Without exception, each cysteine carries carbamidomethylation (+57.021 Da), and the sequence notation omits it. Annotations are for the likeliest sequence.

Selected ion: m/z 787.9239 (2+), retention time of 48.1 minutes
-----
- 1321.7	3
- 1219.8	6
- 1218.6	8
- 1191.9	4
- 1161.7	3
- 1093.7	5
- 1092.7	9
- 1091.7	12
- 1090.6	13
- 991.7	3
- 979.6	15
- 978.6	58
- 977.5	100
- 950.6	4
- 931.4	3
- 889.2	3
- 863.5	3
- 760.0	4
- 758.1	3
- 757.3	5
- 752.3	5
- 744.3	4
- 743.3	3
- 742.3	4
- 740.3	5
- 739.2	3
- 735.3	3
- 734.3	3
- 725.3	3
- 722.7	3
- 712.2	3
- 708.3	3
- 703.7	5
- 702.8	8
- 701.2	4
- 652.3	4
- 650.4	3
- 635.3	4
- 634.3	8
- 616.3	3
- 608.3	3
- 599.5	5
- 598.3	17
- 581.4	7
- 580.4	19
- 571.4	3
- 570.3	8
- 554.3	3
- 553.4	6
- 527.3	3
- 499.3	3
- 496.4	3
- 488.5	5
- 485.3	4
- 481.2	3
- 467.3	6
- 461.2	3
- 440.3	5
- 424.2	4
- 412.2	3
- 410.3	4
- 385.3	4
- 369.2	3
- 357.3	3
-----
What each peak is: 977.5 [y8], 1090.6 [y9], 1161.7 [y10], 1218.6 [y11], 357.3 [b4], 485.3 [b6], 598.3 [b7], 467.3 [b6-H2O], 580.4 [b7-H2O], 570.3 [a7], 599.5 [b7 iso1], 978.6 [y8 iso1], 1219.8 [y11 iso1]
Peptide candidates:
* AVGEGALPQEYTLVK (very high, 99%)
Precursor mass error: -1.2 ppm; Share of listed intensity explained: 53%; Bonds covered: 4 of 14; From protein: leucine--tRNA ligase (TCDM_08673, V5B774); Position in protein: 244-258; Protein's organism: Trypanosoma cruzi

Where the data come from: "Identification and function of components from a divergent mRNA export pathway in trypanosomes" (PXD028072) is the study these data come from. The sample was prepared from Trypanosoma cruzi Dm28c. Conditions of this sample: strain: Dm28c; genotype: wild type. Proteolysis: trypsin. The instrument in this experiment was LTQ Orbitrap XL ETD. Fragment m/z values are accurate only to about 0.5.